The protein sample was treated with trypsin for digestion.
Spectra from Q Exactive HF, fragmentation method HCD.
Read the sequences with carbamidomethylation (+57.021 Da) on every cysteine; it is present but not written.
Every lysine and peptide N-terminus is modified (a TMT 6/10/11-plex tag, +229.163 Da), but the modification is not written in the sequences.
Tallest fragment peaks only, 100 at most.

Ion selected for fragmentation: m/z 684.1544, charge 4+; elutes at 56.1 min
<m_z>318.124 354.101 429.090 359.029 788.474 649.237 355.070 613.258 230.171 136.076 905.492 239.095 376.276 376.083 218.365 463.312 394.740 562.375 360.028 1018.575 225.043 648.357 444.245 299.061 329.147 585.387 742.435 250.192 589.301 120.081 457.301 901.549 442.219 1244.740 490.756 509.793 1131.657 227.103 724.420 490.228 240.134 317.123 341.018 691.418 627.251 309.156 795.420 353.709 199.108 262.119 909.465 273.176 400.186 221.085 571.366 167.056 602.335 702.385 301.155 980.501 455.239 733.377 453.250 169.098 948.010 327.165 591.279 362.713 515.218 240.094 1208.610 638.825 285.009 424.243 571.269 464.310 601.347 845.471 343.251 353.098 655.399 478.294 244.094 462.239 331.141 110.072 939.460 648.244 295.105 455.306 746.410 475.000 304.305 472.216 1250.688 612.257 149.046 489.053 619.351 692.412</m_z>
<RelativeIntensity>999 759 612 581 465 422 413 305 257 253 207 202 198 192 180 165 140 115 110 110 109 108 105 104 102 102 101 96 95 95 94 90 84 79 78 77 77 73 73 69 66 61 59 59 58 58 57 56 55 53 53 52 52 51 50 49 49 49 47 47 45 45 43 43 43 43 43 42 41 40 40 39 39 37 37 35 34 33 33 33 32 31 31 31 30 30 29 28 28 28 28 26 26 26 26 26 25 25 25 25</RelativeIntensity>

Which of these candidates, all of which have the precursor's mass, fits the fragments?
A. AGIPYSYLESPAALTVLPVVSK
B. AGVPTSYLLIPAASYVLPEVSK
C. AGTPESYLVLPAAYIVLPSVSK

Answer B: AGVPTSYLLIPAASYVLPEVSK. In terms of matched b and y ions, the counts are 3 for A, 14 for B and 3 for C.

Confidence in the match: confident
Fragment assignments: immonium Y = 136.076 | cleaved tag = 230.171 | int(PAA) = 240.134 | y3-NH3²⁺ = 273.176 | int(PAAS) = 327.165 | y1 = 376.276 | y5²⁺ = 394.740 | b3 = 457.301 | y2 = 463.312 | int(PAASY) = 490.228 | y3 = 562.375 | int(PAASYV) = 589.301 | b5 = 655.399 | y4 = 691.418 | b6-H2O = 724.420 | b6 = 742.435 | y5 = 788.474 | y6 = 901.549 | b7 = 905.492 | b8 = 1018.575 | b9 = 1131.657 | b10 = 1244.740